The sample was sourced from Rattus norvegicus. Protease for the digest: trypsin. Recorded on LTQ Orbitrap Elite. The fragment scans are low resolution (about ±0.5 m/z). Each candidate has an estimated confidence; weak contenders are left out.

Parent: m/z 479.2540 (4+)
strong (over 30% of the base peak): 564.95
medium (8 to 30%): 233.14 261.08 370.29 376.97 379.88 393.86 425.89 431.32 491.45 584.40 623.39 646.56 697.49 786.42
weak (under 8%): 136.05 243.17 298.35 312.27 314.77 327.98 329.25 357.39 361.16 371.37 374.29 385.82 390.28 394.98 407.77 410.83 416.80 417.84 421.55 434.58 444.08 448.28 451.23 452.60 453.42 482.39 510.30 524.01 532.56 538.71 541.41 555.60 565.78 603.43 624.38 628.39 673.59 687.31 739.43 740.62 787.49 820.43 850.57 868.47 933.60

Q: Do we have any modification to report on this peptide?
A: Yes, it is modified: carbamidomethylation on C4 and formylation on T9.

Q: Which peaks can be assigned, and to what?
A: 739.43 -> y7; 370.29 -> y7 2+; 434.58 -> y8 2+ +T[Formyl]; 491.45 -> y9 2+ +I; 564.95 -> y10 2+ +F; 376.97 -> y10 3+; 646.56 -> y11 2+ +Y; 431.32 -> y11 3+; 510.30 -> b4; 623.39 -> b5 +L; 312.27 -> b5 2+; 786.42 -> b6 +Y; 393.86 -> b6 2+; 933.60 -> b7 +F; 850.57 -> y8-H2O; 233.14 -> b2-H2O; 425.89 -> y8-H2O 2+ or y11-NH3 3+; 740.62 -> y7 iso1; 787.49 -> b6 iso1

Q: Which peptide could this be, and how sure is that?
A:
1. IHVC[Carbamidomethyl]LYFIT[Formyl]PTGHSLK - probable

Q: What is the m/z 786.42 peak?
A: The ion b6 gives the peak at m/z 786.42; it corresponds to the first 6 residues (IHVCLY), charge 1+.

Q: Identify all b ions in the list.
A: b4, b5, b6 and b7.

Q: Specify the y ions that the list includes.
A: y7, y8, y9, y10 and y11.

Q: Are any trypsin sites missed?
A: No, none.